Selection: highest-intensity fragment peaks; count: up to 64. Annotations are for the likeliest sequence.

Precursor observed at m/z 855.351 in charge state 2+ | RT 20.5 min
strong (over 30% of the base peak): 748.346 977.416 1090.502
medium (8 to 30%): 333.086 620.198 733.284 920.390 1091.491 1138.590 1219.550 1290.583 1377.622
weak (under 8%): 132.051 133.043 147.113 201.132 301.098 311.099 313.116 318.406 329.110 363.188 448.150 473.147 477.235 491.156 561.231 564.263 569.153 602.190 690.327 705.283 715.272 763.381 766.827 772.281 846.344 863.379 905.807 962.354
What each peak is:
- y1 +K, 147.113
- y3 +SE, 363.188
- y4 +N, 477.235
- y5 +S, 564.263
- y7 +PS, 748.346
- y8 +D, 863.379
- y9 +G, 920.390
- y10 +G, 977.416
- y11 +L, 1090.502
- y12 +E, 1219.550
- y13 +A, 1290.583
- y14 +S, 1377.622
- b3 +GDC(+57.02), 333.086
- b5 +SA, 491.156
- b6 +E, 620.198
- b7 +L, 733.284
- b10 +GGD, 962.354
- b5-18, 473.147
- b6-18, 602.190
- b7-18, 715.272
- a7, 705.283
- parent-18^2, 846.344
- internal C(+57.02)SAE, 448.150
- C(cam) immonium, 133.043
Putative IDs:
1. GDC(+57.02)SAELGGDPSSNSEK: firm, 99%
Chemical formula: C65H104N20O32S
Calculated monoisotopic mass: 1708.6846 Da
Intensity explained: 84%
Backbone bonds with an ion: 12 of 16
Protein's organism: Homo sapiens

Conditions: Species: Homo sapiens. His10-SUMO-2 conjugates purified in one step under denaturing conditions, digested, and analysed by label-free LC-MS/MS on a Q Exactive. Recorded for this sample: strain: U2OS; treatment: hydroxyurea; time: 2 h; extract: His10-SUMO-2 conjugate purification (denaturing). Protease used: trypsin. Fragmentation method: HCD.